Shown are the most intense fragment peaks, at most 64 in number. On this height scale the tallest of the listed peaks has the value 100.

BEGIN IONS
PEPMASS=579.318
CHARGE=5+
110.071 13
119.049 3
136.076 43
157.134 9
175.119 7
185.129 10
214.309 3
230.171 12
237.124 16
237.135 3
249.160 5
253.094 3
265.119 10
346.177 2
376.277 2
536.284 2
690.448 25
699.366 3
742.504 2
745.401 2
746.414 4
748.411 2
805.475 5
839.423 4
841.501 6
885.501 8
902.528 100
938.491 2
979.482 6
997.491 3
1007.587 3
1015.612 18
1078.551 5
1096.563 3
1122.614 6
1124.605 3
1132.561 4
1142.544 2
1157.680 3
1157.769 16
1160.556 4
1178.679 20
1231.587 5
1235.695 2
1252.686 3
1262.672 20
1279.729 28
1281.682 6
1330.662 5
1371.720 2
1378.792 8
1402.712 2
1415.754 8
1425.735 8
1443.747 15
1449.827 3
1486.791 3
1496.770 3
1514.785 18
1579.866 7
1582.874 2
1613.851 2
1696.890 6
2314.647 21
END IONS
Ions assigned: {"immonium H": 110.071, "immonium Y": 136.076, "a2": 157.134, "y1": 175.119, "b2": 185.129, "whole tag": 230.171, "internal-TY-CO": 237.124, "internal-VH": 237.135, "internal-HD": 253.094, "internal-TY": 265.119, "b5": 536.284, "y4": 690.448, "y5": 805.475, "y6-NH3": 885.501, "y6": 902.528, "b7": 1007.587, "y7": 1015.612, "b8": 1122.614, "y8": 1178.679, "b10-H2O": 1262.672, "y9": 1279.729, "y10": 1378.792, "a11": 1415.754, "b11-H2O": 1425.735, "b11": 1443.747, "y11": 1449.827, "a12": 1486.791, "b12-H2O": 1496.770, "b12": 1514.785, "b13": 1613.851, "b14-H2O": 1696.890}
Best match: AIVHDNK(tmt)DGTYAVTYIPDK(tmt)TGR
Probability: 99%
PTMs: a TMT 6/10/11-plex tag on K7 and a TMT 6/10/11-plex tag on K19
Formula: C123[13C]8H208N32[15N]2O39
Monoisotopic mass: 2891.5547 Da
Intensity explained: 76%
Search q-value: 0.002
Species: Homo sapiens
Precursor neutral mass: 2891.554 Da

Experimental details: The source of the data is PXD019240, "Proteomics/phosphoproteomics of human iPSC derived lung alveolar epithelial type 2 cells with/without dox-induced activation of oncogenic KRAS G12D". Organism: Homo sapiens. Sample details: strain: iPSC line with NKX2-1 GFP and SFTPC tdTomato reporters; material: iPSC-derived alveolar epithelial type 2 cells; genotype: doxycycline-inducible KRAS G12D in AAVS1; extract: whole proteome; tmt mix: doxycycline vs vehicle. Protein cleavage by trypsin. Tandem mass spectra were obtained on Q Exactive HF-X. These are deconvoluted peaks, so an ion of higher charge, the precursor included, can appear at its 1+ m/z.